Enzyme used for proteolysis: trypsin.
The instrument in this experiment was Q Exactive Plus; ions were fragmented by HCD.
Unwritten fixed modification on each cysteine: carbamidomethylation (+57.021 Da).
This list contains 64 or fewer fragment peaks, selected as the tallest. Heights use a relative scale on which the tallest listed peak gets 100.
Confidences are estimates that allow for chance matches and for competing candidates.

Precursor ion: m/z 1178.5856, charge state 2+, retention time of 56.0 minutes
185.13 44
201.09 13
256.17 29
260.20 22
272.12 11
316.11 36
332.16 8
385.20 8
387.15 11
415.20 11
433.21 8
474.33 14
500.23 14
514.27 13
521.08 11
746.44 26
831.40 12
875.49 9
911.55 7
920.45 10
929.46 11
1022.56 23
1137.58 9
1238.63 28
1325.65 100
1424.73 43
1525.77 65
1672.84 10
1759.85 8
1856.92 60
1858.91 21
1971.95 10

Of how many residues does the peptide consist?
Residues: 22.

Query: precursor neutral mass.
2355.157 Da, obtained as 2 × (m/z − 1.00728).

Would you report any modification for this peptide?
Negative.

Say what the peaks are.
| m/z | ion |
|---|---|
| 260.20 | y2 +LK |
| 474.33 | y4 +TI |
| 746.44 | y7 +SGQ |
| 875.49 | y8 +E |
| 1022.56 | y9 +F |
| 1137.58 | y10 +D |
| 1238.63 | y11 +T |
| 1325.65 | y12 +S |
| 1424.73 | y13 +V |
| 1525.77 | y14 +T |
| 1672.84 | y15 +F |
| 1759.85 | y16 +S |
| 1856.92 | y17 +P |
| 1971.95 | y18 +D |
| 185.13 | b2 +LA |
| 256.17 | b3 +A |
| 385.20 | b4 +E |
| 500.23 | b5 +D |
| 831.40 | b8 +PSF |
| 920.45 | y17-NH3++ |
| 201.09 | internal-AE |
| 272.12 | internal-AAE |
| 316.11 | internal-AED |
| 332.16 | internal-PSF |
| 387.15 | internal-AAED |
| 433.21 | internal-PSFT |

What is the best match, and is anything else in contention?
LAAEDPSFTVSTDFESGQTILK (99%)

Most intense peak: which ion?
You are looking at y12 at m/z 1325.65, which corresponds to the last 12 residues (STDFESGQTILK), charge 1+.